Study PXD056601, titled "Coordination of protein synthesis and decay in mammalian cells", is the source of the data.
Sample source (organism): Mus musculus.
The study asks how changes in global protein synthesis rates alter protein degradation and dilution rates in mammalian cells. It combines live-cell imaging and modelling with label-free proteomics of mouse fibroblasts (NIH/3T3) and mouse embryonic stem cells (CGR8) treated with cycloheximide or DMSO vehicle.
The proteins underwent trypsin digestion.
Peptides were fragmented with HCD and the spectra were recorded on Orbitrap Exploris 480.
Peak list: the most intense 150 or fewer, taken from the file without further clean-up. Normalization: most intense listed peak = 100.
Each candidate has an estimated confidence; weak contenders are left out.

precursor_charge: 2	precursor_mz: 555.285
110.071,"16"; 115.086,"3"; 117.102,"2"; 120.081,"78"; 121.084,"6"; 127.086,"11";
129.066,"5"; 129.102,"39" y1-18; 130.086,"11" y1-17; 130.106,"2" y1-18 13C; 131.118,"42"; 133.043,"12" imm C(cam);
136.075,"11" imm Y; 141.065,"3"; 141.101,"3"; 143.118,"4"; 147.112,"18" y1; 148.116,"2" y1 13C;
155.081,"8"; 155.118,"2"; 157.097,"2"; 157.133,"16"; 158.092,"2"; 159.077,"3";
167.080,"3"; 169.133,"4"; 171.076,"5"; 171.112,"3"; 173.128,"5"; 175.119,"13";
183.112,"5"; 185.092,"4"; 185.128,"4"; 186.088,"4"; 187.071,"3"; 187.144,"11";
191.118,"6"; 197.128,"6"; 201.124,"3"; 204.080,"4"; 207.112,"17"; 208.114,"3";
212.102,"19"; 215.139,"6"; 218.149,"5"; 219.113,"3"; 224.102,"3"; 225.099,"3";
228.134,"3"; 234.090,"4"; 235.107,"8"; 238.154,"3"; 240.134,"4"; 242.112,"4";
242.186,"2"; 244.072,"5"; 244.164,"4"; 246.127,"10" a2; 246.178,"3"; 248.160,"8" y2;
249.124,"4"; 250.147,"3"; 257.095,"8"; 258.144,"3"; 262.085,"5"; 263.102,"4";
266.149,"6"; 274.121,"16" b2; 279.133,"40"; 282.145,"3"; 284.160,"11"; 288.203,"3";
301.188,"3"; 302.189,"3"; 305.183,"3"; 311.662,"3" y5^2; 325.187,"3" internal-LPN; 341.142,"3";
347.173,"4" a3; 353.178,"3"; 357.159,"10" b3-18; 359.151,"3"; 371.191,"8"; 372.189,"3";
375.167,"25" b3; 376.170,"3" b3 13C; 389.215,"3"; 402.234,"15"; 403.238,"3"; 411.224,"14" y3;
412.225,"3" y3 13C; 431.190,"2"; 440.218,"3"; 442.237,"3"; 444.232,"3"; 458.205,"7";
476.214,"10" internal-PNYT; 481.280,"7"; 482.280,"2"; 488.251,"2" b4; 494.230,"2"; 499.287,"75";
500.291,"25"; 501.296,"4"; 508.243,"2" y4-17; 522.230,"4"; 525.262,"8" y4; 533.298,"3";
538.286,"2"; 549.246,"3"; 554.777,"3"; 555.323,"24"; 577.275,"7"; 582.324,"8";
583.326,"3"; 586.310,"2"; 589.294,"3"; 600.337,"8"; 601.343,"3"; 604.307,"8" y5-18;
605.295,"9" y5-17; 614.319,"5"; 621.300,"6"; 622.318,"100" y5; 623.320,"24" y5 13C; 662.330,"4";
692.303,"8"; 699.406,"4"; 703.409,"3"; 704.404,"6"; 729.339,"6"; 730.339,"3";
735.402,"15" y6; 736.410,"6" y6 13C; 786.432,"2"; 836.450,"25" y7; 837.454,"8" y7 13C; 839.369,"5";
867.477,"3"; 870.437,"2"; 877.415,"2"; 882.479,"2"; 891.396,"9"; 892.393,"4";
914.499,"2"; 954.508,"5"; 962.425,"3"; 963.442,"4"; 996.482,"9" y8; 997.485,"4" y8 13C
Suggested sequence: LC[+57.0215]TLPNYTK
ID confidence: 0.99
Other contenders: none
Elemental formula: C49H80N12O15S
Bond coverage: 8 of 8
Source protein: Structural maintenance of chromosomes flexible hinge domain-containing protein 1 (Smchd1, Q6P5D8)
Position in protein: 1710-1718
Protein's organism: Mus musculus
Neutral mass: 1108.555 Da
Order not shown by the fragments: none